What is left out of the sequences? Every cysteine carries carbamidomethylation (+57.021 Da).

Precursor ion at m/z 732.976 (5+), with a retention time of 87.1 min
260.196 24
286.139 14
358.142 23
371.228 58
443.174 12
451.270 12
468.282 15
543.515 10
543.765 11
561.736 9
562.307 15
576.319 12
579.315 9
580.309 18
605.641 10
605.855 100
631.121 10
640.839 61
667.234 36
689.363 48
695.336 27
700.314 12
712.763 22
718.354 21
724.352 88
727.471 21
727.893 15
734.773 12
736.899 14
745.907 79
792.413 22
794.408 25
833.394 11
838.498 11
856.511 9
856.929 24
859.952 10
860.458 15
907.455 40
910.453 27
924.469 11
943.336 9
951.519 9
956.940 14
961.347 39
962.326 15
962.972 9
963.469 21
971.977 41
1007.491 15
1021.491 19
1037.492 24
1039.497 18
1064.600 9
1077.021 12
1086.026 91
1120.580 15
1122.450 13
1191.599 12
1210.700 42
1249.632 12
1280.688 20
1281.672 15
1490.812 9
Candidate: IKEPIKEPSEEPLPMETEEEDPKEEPIKEIK
Probability correct: 0.99
Formula: C161H262N36O58S; Explained intensity: 67%; From protein: Transcription elongation regulator 1 (TCERG1, O14776); Precursor neutral mass: 3659.844 Da; Order not shown by the fragments: I1-E3, I5-E7, P8-E10, E20-D21, P22-E24, P26-E29, I30-K31
Assignments:
| m/z | ion |
|---|---|
| 260.196 | y2 |
| 358.142 | internal-PME |
| 371.228 | b3 |
| 443.174 | internal-EPSE |
| 468.282 | b4 |
| 576.319 | b10++ |
| 605.855 | y10++ |
| 640.839 | b11++ |
| 689.363 | b12++ |
| 724.352 | y18+++ |
| 727.471 | y6 |
| 727.893 | y12++ |
| 736.899 | b13-H2O++ |
| 745.907 | b13++ |
| 792.413 | y13++ |
| 794.408 | y20+++ |
| 838.498 | b7 |
| 856.511 | y7 |
| 856.929 | y14++ |
| 859.952 | b15++ |
| 860.458 | b15++ iso1 |
| 907.455 | y15++ |
| 924.469 | b16++ |
| 962.972 | y16-H2O++ |
| 963.469 | y16-NH3++ |
| 971.977 | y16++ |
| 1037.492 | y17++ |
| 1077.021 | y18-H2O++ |
| 1086.026 | y18++ |
| 1210.700 | y10 |
| 1280.688 | b11 |
| 1490.812 | b13 |

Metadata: The specimen is from Homo sapiens. Sample details: material: peripheral blood mononuclear cell nuclear extract; treatment: none (nuclear proteome); extract: nuclear extract, FASP digest; method: label-free, SAX fractionation; fraction: SAX pH 3. Cleavage enzyme: trypsin. Fragment ions were generated by HCD.